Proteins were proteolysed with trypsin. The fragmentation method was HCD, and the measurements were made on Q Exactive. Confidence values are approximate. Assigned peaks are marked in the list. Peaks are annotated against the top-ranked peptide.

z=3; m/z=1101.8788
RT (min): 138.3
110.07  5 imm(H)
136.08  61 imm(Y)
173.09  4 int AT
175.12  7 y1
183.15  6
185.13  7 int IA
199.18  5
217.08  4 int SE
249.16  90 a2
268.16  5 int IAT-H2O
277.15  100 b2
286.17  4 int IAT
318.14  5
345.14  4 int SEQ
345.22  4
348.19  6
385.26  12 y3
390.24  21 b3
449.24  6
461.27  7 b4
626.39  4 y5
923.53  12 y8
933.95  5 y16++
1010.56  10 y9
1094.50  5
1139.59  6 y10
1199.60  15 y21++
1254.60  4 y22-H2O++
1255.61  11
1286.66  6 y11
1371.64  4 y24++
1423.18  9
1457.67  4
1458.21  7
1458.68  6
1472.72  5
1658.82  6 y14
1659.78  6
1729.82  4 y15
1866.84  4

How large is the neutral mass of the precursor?
(m/z − 1.00728) × 3 = 3302.615 Da.

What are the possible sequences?
YLIATSEQPISAYHAGEWFESPAEQLPIR
Match probability: 99%

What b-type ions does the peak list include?
b2, b3 and b4.

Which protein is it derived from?
serine--tRNA ligase (DASC09_045240, A0AAV5QRX1, Saccharomycopsis crataegensis), residues 242 to 270.